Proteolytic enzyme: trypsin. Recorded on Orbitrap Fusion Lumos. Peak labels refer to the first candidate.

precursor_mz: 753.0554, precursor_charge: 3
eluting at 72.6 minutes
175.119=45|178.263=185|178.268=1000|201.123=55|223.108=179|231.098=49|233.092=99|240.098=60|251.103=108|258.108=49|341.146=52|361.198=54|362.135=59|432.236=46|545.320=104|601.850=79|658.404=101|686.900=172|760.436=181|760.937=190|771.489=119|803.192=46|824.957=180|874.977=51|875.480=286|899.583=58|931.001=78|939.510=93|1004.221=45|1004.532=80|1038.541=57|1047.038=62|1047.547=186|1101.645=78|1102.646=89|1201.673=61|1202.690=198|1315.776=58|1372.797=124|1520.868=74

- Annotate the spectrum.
  175.12	y1 +R
361.20	y2 +W
432.24	y3 +A
545.32	y4 +L
658.40	y5 +L
771.49	y6 +L
899.58	y7 +K
1101.65	y9 +SD
1202.69	y10 +T
601.85	y10^2
1315.78	y11 +I
1372.80	y12 +G
686.90	y12^2
760.44	y13^2 +F
824.96	y14^2 +E
875.48	y15^2 +T
939.51	y16^2 +Q
1047.55	y18^2 +SE
251.10	b2 +YS
931.00	y16-NH3^2
1038.54	y18-H2O^2
233.09	b2-H2O
362.14	b3-H2O
223.11	a2
231.10	int(TE)
240.10	int(EQ-H2O)
258.11	int(EQ)
760.94	y13^2 M+1
1102.65	y9 M+1

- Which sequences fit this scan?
  YSEQTEFGITSDKLLLAWR (prob. 99%)

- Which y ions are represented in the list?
  y1, y2, y3, y4, y5, y6, y7, y9, y10, y11, y12, y13, y14, y15, y16 and y18.

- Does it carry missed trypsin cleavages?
  1: after K13.